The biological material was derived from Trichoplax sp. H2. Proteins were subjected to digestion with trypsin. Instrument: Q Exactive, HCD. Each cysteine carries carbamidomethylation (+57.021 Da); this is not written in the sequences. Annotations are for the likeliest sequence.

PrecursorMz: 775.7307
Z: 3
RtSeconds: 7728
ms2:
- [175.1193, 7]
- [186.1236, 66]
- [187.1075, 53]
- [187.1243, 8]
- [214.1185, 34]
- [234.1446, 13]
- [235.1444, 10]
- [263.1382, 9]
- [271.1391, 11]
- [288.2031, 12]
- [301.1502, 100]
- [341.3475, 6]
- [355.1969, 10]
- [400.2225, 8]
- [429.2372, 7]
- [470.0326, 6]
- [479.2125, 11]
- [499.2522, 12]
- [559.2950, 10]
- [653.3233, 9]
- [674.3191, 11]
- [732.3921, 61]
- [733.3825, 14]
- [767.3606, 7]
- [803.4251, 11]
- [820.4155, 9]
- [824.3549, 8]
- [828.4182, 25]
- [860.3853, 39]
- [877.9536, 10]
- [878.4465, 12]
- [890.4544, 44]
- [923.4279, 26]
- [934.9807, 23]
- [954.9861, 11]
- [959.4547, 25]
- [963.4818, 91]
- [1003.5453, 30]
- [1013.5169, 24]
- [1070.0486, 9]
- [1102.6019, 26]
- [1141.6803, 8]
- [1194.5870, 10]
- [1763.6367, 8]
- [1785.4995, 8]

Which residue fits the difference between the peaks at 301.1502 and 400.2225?
The gap is 99.0723, which matches valine (V), residue mass 99.0684.

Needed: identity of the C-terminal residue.
It is lysine (K).

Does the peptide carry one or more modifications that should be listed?
No, none to report.

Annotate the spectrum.
| m/z | ion |
|---|---|
| 234.1446 | y2+ |
| 732.3921 | y7+ |
| 803.4251 | y8+ |
| 890.4544 | y9+ |
| 1003.5453 | y10+ |
| 1102.6019 | y11+ |
| 828.4182 | y16++ |
| 877.9536 | y17++ |
| 934.9807 | y18++ |
| 963.4818 | y19++ |
| 1070.0486 | y21++ |
| 187.1075 | b2+ |
| 301.1502 | b3+ |
| 400.2225 | b4+ |
| 429.2372 | y4-H2O+ |
| 954.9861 | y19-NH3++ |
| 653.3233 | b7-NH3+ |
| 186.1236 | int(VN-CO) |
| 214.1185 | int(VN) |
| 271.1391 | int(NVG) |
| 499.2522 | int(PTSNV) |

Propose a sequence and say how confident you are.
- SVNVGNVSNSHQVISAPTSNVSK (confidence 0.99)

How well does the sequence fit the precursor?
The m/z should be 775.7313 in theory, so the error is -0.8 ppm.

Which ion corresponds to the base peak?
m/z 301.1502 represents b3+, namely the first 3 residues (SVN), charge 1+.

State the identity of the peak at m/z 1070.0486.
m/z 1070.0486 represents y21++, namely the last 21 residues (NVGNVSNSHQVISAPTSNVSK), charge 2+.

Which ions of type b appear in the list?
b2, b3 and b4.